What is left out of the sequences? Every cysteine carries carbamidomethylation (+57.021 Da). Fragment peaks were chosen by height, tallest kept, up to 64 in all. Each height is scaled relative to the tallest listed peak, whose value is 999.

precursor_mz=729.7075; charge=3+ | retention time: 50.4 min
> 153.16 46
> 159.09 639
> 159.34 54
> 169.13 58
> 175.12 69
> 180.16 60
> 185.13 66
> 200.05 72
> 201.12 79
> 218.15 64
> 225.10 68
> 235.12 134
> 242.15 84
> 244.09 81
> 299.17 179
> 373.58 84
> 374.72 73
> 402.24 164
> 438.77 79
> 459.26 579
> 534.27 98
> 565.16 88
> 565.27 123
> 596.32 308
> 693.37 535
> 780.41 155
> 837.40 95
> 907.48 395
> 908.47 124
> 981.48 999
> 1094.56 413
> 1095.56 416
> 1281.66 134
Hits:
#1 KKQDLYMWLSNSPHGPSAK | 99%
Modified residues: none | Monoisotopic mass: 2186.0943 Da | Cleavages seen: 9 of 18 | Protein match: Ribosome biogenesis protein BRX1 homolog (BRIX1, Q8TDN6) | Location: 122-140 | Species: Homo sapiens | Observed mass: 2186.101 Da
Peak annotations: {"imm(W)": 159.09, "y2-NH3": 201.12, "y2": 218.15, "int. PH": 235.12, "int. QD": 244.09, "y4": 402.24, "y5": 459.26, "y6": 596.32, "y7": 693.37, "y8": 780.41, "b7": 907.48, "y10": 981.48, "y11": 1094.56, "y11 iso1": 1095.56}

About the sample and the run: The sample analysed here came from Homo sapiens. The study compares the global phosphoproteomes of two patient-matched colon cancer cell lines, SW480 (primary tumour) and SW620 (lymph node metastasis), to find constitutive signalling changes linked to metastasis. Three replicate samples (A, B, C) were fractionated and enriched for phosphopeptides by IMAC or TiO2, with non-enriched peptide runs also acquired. Protease used: trypsin. Method used for fragmentation: HCD.